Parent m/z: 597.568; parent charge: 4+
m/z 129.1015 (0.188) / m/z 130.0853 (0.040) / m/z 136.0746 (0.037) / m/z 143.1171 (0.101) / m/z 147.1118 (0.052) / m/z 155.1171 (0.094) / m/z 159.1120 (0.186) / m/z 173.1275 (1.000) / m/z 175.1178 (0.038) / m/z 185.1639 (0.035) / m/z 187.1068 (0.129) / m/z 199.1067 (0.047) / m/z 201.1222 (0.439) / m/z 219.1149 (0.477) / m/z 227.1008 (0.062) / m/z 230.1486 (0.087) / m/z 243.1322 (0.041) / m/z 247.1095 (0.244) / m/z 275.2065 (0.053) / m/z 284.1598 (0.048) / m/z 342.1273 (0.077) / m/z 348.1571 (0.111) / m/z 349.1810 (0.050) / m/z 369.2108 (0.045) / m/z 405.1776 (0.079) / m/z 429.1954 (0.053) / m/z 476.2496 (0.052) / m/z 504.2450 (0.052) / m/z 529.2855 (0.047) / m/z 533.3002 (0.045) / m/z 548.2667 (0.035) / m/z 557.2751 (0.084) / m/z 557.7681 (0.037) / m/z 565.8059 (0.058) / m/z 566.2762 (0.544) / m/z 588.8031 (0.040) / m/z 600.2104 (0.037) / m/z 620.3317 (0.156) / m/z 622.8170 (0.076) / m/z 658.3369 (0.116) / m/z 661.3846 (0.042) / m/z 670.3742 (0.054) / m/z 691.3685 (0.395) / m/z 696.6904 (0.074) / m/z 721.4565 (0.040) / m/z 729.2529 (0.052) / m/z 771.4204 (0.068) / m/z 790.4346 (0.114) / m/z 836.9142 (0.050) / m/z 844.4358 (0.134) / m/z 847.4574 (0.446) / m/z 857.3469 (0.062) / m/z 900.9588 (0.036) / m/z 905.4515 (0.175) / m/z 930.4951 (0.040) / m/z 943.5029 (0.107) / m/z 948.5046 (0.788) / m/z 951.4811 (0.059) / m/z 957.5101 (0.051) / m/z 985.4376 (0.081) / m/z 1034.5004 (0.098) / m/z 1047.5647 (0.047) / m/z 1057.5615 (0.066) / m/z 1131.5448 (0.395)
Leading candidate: SLVSVTKEGLELPEDEEEKKK
Confidence: 0.99
Mods: none | Explained intensity: 43% | Cleavages seen: 12 of 20 | Precursor neutral mass: 2386.243 Da | Order not fixed by the main ion series: S1-L2, S4-V5, E8-E11, D15-E16, E17-K19
Fragment ions: 147.1118 (y1), 275.2065 (y2), 661.3846 (y5), 905.4515 (y7), 1034.5004 (y8), 1131.5448 (y9), 566.2762 (y9^2+), 622.8170 (y10^2+), 836.9142 (y14^2+), 900.9588 (y15^2+), 951.4811 (y16^2+), 696.6904 (y18^3+), 201.1222 (b2), 129.1015 (y1-H2O), 130.0853 (y1-NH3), 557.2751 (y9-H2O^2+), 557.7681 (y9-NH3^2+), 369.2108 (b4-H2O), 173.1275 (a2), 342.1273 (PED internal), 429.1954 (EGLE internal), 600.2104 (PEDEE internal), 729.2529 (PEDEEE internal)

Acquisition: Taxonomy: Homo sapiens. Sample conditions: clinical group: histologically normal; time: fetal; material: testis; extract: basic reversed-phase peptide fractionation; method: basic reversed-phase fractionation, LTQ Orbitrap Elite; fraction: 24. Protease: trypsin. How were the ions fragmented? By HCD.